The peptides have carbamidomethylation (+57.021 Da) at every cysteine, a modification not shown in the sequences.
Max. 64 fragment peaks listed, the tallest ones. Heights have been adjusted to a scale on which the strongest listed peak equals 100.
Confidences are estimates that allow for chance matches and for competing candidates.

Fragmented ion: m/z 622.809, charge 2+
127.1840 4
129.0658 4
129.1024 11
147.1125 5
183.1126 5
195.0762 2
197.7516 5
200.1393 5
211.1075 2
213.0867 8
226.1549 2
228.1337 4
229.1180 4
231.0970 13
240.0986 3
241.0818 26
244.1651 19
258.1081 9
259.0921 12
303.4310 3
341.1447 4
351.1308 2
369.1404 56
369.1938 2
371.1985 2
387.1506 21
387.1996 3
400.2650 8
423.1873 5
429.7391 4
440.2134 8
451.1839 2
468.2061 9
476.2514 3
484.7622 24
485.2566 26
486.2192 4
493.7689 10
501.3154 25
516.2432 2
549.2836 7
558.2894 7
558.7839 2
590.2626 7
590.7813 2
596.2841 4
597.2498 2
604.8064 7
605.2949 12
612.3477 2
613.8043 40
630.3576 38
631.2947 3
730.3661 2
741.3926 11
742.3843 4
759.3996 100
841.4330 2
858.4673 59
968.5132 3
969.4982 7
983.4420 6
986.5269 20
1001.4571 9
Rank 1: EEQVEETRPK [confident]
Matched intensity: 86%
Bond coverage: 9 of 9
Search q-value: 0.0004
Source protein: Failed axon connections-like (FAXC, A0A2B4RTU5)
Position in protein: 298-307
Species: Stylophora pistillata
Cleavage: one end was not made by the enzyme
Annotation: {"129.1024": "y1-H2O", "147.1125": "y1", "200.1393": "internal QV-CO", "211.1075": "internal VE-H2O", "226.1549": "y2-H2O", "228.1337": "internal QV", "229.1180": "internal VE", "231.0970": "a2", "240.0986": "internal EQ-H2O", "241.0818": "b2-H2O", "244.1651": "y2", "258.1081": "internal EQ", "259.0921": "b2", "369.1404": "b3-H2O", "371.1985": "y6-H2O(2+)", "387.1506": "b3", "387.1996": "internal ETR", "400.2650": "y3", "429.7391": "y7(2+)", "468.2061": "b4-H2O", "484.7622": "y8-H2O(2+)", "485.2566": "y8-NH3(2+)", "486.2192": "b4", "493.7689": "y8(2+)", "501.3154": "y4", "516.2432": "internal EETR", "549.2836": "y9-H2O(2+)", "558.2894": "y9(2+)", "597.2498": "b5-H2O", "612.3477": "y5-H2O", "613.8043": "precursor-H2O(2+)", "630.3576": "y5", "741.3926": "y6-H2O", "759.3996": "y6", "841.4330": "y7-NH3", "858.4673": "y7", "968.5132": "y8-H2O", "969.4982": "y8-NH3", "983.4420": "b8-H2O", "986.5269": "y8", "1001.4571": "b8"}

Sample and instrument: Cleaved with trypsin. Which fragmentation method? HCD.